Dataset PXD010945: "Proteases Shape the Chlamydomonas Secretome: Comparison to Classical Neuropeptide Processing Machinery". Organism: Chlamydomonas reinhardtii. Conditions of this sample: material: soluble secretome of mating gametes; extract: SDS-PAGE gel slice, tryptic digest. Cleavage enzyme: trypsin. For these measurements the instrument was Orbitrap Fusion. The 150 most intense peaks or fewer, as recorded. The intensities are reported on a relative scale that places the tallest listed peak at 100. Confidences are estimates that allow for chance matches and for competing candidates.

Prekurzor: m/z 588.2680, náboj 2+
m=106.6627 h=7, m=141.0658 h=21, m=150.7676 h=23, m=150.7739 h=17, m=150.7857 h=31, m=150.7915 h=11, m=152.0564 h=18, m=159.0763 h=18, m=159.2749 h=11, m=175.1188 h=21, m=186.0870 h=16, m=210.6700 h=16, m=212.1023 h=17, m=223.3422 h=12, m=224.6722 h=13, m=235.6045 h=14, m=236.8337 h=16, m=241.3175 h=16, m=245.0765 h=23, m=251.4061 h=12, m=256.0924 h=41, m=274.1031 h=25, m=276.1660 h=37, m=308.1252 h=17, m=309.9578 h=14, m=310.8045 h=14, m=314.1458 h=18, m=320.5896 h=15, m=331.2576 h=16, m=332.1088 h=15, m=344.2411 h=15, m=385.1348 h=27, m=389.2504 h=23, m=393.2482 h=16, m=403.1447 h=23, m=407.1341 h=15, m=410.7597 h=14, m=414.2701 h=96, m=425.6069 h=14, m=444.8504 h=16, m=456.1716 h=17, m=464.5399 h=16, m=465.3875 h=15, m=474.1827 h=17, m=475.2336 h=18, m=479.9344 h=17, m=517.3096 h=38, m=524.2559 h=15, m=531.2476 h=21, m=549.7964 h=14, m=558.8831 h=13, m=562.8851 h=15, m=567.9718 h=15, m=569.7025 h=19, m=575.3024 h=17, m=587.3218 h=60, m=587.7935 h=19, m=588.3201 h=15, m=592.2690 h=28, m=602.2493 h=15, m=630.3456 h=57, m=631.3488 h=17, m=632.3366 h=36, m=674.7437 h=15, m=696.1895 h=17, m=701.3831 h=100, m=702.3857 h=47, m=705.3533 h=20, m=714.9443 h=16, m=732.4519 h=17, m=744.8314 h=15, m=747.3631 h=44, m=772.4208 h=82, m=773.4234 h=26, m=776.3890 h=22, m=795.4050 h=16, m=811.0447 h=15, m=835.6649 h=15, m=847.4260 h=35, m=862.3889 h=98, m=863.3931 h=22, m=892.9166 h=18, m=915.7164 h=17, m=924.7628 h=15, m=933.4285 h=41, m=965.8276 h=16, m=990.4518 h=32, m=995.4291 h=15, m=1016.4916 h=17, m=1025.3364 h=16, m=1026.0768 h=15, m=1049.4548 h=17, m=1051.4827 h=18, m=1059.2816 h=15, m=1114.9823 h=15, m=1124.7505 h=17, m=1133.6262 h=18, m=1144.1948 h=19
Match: GGAGADDDGAITR, 99%
Modified residues: none; Formula: C45H74N16O21; Share of listed intensity explained: 20%; Bond coverage: 10 of 12; Source protein: Splicing factor 3a, subunit 3 (CHLRE_06g297750v5, A0A2K3DQQ7); Residues: 160-172
Fragment annotation: 175.1188 [y1], 186.0870 [b3], 276.1660 [y2], 314.1458 [b5], 389.2504 [y3], 517.3096 [y5], 531.2476 [y11(2+)], 632.3366 [y6], 747.3631 [y7], 862.3889 [y8], 863.3931 [y8 isotope], 933.4285 [y9], 990.4518 [y10]